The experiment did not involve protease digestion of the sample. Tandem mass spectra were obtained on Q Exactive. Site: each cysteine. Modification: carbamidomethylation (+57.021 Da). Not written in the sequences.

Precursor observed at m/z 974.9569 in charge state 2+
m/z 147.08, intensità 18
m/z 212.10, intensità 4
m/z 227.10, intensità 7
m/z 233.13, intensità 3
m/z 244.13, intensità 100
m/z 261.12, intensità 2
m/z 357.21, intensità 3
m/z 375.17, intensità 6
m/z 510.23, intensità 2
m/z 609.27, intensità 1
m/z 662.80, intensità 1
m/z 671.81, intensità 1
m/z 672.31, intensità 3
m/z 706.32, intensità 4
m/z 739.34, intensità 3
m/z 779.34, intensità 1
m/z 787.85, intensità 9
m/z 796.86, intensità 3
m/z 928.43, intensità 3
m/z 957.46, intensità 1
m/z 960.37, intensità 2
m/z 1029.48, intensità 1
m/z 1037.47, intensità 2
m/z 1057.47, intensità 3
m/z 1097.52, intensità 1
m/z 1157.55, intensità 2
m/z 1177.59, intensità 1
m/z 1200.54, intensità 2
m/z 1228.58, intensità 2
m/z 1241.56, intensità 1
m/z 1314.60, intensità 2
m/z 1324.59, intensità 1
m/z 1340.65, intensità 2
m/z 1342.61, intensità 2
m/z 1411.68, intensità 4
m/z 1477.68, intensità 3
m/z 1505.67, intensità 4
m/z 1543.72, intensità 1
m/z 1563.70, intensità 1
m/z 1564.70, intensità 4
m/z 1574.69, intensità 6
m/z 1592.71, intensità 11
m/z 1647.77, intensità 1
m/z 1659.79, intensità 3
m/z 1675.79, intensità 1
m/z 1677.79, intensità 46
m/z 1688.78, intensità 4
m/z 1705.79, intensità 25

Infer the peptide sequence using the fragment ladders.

With m/z 974.9569 and charge 2+, the precursor has a neutral mass of 1947.899 Da.

Start at 19.018 (water plus a proton) and follow the y series from the C-terminus:
y1 147.08: +128.06 = Q
y2 244.13: +97.05 = P
y3 357.21: +113.08 = L/I
y 1177.59: +820.38 = a stretch that the mass alone does not identify
y 1340.65: +163.06 = Y
y 1411.68: +71.03 = A
y 1688.78: +277.10 = a mass that would fit N + Y
Subtracting the last y ion from MH+: 260.13 = a mass that would fit L/I + M(+15.99), or P + Y

b ions in order from the N-terminus, measured from a proton (1.007):
b2 261.12: +260.11 = a mass that would fit L/I + M(+15.99), or P + Y
b3 375.17: +114.05 = N
b5 609.27: +234.10 = a mass that would fit A + Y, or F + S, or H + P
b7 928.43: +319.16 = a mass that would fit R + Y
b8 1057.47: +129.04 = E
b10 1241.56: +184.09 = a mass that would fit P + S
b11 1342.61: +101.05 = T
b12 1505.67: +163.06 = Y
b13 1592.71: +87.04 = S
b14 1705.79: +113.08 = L/I
The gap from the last b ion to the whole peptide (MH+, less water) is 225.11, which corresponds to a mass that would fit P + Q

Across the two ladders, b 375.17 to the complement of y 1411.68: 163.06 = Y
Across the two ladders, b 928.43 to the complement of y 1177.59: 156.11 = R

Putting the steps together: {260.11}NYAYRE{184.09}TYSLPQ. This is not a full sequence. L stands for leucine or isoleucine, which have the same mass.

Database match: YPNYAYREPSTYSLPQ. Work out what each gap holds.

The gap of 260.11 is YP, calculated 260.116.
The gap of 184.09 is PS, calculated 184.085.
Peptide mass: 1947.900 Da (calculated).

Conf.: 99%
Peak annotations:
147.08 → y1
212.10 → int(PN)
227.10 → y2-17
233.13 → a2
244.13 → y2
261.12 → b2
357.21 → y3
375.17 → b3
609.27 → b5
662.80 → b11-18^2+
671.81 → b11^2+
787.85 → b13-18^2+
796.86 → b13^2+
928.43 → b7
1029.48 → a8
1057.47 → b8
1177.59 → y10
1241.56 → b10
1324.59 → b11-18
1340.65 → y11
1342.61 → b11
1411.68 → y12
1477.68 → a12
1505.67 → b12
1564.70 → a13
1574.69 → b13-18
1592.71 → b13
1677.79 → a14
1688.78 → y14
1705.79 → b14